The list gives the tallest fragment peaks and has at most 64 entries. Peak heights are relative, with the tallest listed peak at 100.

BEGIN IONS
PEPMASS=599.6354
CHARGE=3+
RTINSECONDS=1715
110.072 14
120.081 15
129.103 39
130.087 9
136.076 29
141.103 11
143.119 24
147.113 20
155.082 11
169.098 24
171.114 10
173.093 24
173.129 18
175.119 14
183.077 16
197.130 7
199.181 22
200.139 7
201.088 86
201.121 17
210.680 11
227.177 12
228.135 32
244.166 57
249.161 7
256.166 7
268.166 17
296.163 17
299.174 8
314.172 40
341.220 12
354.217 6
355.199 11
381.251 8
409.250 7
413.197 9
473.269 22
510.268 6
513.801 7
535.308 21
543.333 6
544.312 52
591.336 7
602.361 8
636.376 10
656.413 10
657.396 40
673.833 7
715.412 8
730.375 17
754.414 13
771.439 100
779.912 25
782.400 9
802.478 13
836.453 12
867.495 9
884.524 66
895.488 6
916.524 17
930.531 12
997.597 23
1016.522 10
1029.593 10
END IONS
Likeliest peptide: none found
Measured neutral mass: 1795.884 Da

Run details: Sample from Homo sapiens. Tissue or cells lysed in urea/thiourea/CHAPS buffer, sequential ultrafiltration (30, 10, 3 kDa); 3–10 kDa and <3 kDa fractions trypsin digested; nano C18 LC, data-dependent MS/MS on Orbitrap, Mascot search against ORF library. The digestion used trypsin. Mass spectrometer: Orbitrap Fusion Lumos. Fragmentation method: HCD.